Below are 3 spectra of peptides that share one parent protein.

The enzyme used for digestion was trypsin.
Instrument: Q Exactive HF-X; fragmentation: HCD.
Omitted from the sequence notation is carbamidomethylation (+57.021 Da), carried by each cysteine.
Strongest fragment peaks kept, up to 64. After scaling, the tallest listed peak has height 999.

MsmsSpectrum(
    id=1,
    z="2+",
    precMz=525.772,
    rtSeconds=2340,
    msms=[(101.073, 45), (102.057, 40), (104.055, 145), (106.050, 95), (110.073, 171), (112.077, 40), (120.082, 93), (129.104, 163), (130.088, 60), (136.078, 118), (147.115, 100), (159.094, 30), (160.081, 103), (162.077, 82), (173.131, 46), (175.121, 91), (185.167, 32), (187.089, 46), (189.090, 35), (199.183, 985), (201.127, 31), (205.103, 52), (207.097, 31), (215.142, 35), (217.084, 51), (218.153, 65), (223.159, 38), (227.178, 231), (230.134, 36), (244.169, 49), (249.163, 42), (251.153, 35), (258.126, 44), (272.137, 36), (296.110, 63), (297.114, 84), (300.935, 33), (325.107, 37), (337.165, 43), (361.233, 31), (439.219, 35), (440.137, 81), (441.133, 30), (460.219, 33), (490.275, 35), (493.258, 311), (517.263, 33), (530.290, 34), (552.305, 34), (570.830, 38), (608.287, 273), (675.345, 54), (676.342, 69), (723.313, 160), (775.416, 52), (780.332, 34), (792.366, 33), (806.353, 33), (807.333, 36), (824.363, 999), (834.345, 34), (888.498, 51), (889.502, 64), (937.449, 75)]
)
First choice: LITDDGFNR (99%)
Peak labels:
y7 824.36
a2 199.18
y4 493.26
y5 608.29
b2 227.18
y6 723.31
F immonium 120.08
y1 175.12
y8 937.45
int(TD) 217.08
y2-NH3 272.14
y7-NH3 807.33
int(IT) 215.14
int(TD-CO) 189.09
y7-H2O 806.35
y8-H2O^2 460.22
precursor-NH3^2 517.26

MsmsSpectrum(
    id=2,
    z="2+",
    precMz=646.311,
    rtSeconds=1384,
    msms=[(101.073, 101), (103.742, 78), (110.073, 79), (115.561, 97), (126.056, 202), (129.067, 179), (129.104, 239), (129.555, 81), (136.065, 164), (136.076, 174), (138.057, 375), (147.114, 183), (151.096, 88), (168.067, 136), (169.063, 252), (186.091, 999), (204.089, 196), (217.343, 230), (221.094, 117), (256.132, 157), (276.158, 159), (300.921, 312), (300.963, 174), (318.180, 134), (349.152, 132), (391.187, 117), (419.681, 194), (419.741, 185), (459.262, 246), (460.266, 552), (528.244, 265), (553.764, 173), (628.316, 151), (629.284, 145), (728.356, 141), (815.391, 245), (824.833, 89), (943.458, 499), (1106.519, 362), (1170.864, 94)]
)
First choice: GQYGASTVHDEK (99%)
Peak labels:
b2 186.09
y9 943.46
y10 1106.52
y4 528.24
b2-NH3 169.06
y7 815.39
y1-H2O 129.10
y1 147.11
int(GA) 129.07
Y immonium 136.08
y10^2 553.76
y2 276.16
y6 728.36
b3 349.15
int(YG) 221.09
y3 391.19
Q immonium 101.07
H immonium 110.07

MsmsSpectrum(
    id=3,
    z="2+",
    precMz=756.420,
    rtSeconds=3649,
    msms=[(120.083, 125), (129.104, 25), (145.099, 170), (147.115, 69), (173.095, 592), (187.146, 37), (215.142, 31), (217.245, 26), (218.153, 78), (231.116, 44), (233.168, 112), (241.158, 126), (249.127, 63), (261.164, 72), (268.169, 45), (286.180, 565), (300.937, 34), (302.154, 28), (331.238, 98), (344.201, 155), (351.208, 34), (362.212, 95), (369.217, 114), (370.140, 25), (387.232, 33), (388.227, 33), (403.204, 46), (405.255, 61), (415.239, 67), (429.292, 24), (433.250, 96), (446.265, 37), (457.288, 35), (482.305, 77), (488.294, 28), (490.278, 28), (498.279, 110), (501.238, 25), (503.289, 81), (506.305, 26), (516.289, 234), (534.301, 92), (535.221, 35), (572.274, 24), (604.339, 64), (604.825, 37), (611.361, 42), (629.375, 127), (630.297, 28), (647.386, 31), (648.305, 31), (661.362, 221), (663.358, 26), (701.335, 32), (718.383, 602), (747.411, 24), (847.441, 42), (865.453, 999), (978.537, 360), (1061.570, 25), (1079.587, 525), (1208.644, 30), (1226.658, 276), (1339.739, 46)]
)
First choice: TALFTIFGGTGDLAK (99%)
Peak labels:
y9 865.45
y8 718.38
b2 173.10
b3 286.18
y11 1079.59
y10 978.54
y12 1226.66
b5-H2O 516.29
y7 661.36
a2 145.10
int(LFT-H2O) 344.20
b6-H2O 629.38
F immonium 120.08
int(LF-CO) 233.17
y3 331.24
b4 433.25
int(LFT) 362.21
b5 534.30
y5 503.29
y2 218.15
int(LF) 261.16
y1 147.12
b4-H2O 415.24
y6 604.34
int(FT) 249.13
a4 405.26
y13 1339.74
b3-H2O 268.17
int(FT-H2O) 231.12
y9-H2O 847.44
y12-H2O^2 604.83
int(TI-CO) 187.15
y4 446.27
b6 647.39
int(TI) 215.14
y12-H2O 1208.64
a5 506.31
y1-H2O 129.10
y11-H2O 1061.57
precursor-H2O^2 747.41

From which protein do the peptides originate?
Glucose-6-phosphate 1-dehydrogenase (zwf, A0AAW8R9P3, Carnobacterium divergens).

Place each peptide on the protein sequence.
TALFTIFGGTGDLAK (6-20), LITDDGFNR (136-144), GQYGASTVHDEK (288-299).

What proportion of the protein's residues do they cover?
36 out of 494 residues (7%).